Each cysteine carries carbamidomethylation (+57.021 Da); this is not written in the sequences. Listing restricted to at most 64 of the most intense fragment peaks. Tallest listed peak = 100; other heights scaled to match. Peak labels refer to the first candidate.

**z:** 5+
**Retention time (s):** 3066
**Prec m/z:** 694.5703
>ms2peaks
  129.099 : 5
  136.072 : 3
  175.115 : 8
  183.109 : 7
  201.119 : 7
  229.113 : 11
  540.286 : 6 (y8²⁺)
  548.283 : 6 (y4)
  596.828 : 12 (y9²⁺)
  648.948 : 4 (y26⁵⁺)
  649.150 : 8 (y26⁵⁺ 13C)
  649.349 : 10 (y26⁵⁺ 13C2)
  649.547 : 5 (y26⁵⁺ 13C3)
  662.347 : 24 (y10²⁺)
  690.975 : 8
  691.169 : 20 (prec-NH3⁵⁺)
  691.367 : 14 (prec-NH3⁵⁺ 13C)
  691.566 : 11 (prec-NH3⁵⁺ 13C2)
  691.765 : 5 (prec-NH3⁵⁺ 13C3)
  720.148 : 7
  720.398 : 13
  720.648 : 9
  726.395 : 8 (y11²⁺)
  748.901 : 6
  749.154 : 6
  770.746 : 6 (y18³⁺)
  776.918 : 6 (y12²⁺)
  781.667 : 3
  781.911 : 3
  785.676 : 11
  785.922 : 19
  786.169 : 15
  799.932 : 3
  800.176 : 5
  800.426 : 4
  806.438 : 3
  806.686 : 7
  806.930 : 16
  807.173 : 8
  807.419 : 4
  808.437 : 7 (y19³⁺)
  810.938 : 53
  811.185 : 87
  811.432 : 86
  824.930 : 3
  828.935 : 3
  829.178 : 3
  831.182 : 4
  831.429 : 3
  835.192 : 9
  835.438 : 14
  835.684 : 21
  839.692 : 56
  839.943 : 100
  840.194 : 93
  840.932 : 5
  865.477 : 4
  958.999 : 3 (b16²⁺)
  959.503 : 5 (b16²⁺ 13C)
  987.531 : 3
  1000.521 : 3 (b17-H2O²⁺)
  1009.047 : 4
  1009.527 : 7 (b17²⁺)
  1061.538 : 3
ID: LDTFDRQGILHRLSTYTKMLFVREPFER
Estimated confidence: 0.90
Mods: none
Formula: C157H246N44O43S
Monoisotopic mass: 3467.8136 Da
Error: +0.4 ppm
Share of listed intensity explained: 19%
Source protein: Carbohydrate sulfotransferase 8 (CHST8, Q9H2A9)
Residues: 236-263
Organism: Homo sapiens
Observed mass: 3467.815 Da

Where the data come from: Source species: Homo sapiens. Cleaved with trypsin. Fragmentation by HCD.